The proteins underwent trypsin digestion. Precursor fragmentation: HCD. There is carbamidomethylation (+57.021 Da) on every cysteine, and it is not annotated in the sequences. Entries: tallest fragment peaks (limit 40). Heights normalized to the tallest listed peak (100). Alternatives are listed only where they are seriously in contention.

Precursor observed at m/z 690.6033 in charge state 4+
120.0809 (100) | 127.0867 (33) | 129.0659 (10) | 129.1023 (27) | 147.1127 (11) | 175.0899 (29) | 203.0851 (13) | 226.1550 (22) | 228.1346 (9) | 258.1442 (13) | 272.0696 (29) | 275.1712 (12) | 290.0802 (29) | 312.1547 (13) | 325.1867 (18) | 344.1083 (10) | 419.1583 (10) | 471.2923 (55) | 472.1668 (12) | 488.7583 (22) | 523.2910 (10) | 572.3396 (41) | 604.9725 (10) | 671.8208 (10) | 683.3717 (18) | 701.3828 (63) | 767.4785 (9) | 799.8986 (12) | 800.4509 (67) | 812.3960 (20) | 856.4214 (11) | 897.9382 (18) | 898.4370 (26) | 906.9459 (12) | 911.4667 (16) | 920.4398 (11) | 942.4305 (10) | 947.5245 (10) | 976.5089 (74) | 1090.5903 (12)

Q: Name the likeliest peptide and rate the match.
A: AMDTPKPAVSDEKNINTFVETPVQK
ID confidence: almost certain
Close rivals: nothing close

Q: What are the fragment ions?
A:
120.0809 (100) F immonium | 127.0867 (33) n/a | 129.0659 (10) n/a | 129.1023 (27) y_1-H2O | 147.1127 (11) y_1 | 175.0899 (29) a_2 | 203.0851 (13) b_2 | 226.1550 (22) int PK | 228.1346 (9) int NI | 258.1442 (13) y_2-NH3 | 272.0696 (29) n/a | 275.1712 (12) y_2 | 290.0802 (29) n/a | 312.1547 (13) n/a | 325.1867 (18) int PVQ | 344.1083 (10) n/a | 419.1583 (10) b_4 | 471.2923 (55) y_4 | 472.1668 (12) n/a | 488.7583 (22) n/a | 523.2910 (10) n/a | 572.3396 (41) y_5 | 604.9725 (10) n/a | 671.8208 (10) n/a | 683.3717 (18) y_6-H2O | 701.3828 (63) y_6 | 767.4785 (9) n/a | 799.8986 (12) n/a | 800.4509 (67) y_7 | 812.3960 (20) b_8 | 856.4214 (11) b_16++ | 897.9382 (18) b_17-H2O++ | 898.4370 (26) b_17-NH3++ | 906.9459 (12) b_17++ | 911.4667 (16) b_9 | 920.4398 (11) n/a | 942.4305 (10) n/a | 947.5245 (10) y_8 | 976.5089 (74) n/a | 1090.5903 (12) n/a

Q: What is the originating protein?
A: Proliferation marker protein Ki-67 (MKI67, P46013), residues 2386 to 2410.